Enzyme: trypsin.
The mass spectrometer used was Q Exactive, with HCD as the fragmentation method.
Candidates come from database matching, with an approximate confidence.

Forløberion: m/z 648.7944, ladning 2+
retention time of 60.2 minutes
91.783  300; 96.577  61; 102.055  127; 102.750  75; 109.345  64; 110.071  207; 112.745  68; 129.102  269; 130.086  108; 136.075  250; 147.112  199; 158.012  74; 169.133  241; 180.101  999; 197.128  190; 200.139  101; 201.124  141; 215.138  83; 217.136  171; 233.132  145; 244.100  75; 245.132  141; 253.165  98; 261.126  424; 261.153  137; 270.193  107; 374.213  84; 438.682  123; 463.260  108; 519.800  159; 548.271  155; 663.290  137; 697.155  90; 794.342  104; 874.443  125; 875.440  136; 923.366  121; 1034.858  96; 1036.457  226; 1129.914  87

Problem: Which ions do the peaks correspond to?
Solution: y1 +K = 147.112, y2 +N = 261.153, y5 +GTE = 548.271, y6 +D = 663.290, y7 +M = 794.342, y8 +E = 923.366, y9 +I = 1036.457, b2 +LM[+15.9949] = 261.126, b3 +I = 374.213, y1-H2O = 129.102, y1-NH3 = 130.086, b2-CH4SO = 197.128, a2 = 233.132, Imm-E = 102.055

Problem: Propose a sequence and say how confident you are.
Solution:
* LM[+15.9949]IEMDGTENK | 99%